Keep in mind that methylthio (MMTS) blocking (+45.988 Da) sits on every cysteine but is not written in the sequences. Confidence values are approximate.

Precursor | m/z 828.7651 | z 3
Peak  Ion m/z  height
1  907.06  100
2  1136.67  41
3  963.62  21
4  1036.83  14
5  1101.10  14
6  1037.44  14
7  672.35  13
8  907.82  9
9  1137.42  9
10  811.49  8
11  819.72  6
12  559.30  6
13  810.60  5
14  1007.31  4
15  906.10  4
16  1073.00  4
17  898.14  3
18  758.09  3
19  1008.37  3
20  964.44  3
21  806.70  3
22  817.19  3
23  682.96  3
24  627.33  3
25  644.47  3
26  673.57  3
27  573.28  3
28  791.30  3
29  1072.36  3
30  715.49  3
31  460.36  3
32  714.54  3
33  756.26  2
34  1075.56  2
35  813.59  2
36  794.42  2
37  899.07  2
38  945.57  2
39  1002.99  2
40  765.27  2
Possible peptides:
1) LVAGAFIPPHNFNVTDEDVISTK (highly likely, 90%)
Modifications: none
Elemental formula: C113H174N28O35
Calculated monoisotopic mass: 2483.2696 Da
Precursor error: +1.5 ppm
Matched intensity: 65%
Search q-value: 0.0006
Protein: NADH dehydrogenase [ubiquinone] 1 alpha subcomplex assembly factor 3 (BEMITA_LOCUS7780, A0A9P0ABB5)
Residues: 164-186
Observed mass: 2483.273 Da
Residues the ladder does not order: L1-V2, P8-V14, T15-D16, E17-I20, S21-K23
Annotation:
- 672.35: b7
- 791.30: y7
- 907.06: y16^2+
- 963.62: y17^2+
- 1007.31: y9
- 1008.37: y9 isotope
- 1036.83: y18^2+
- 1072.36: y19^2+
- 1075.56: b20^2+
- 1101.10: y20^2+
- 1136.67: y21^2+

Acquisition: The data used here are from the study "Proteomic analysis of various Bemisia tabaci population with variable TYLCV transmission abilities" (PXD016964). Taxonomy: Bemisia tabaci. Conditions of this sample: material: whole adult insects; medium: cotton seedlings. The digesting enzyme was trypsin. Instrument | LTQ Orbitrap Velos. Fragments were measured at unit resolution, so match them within 0.5 m/z.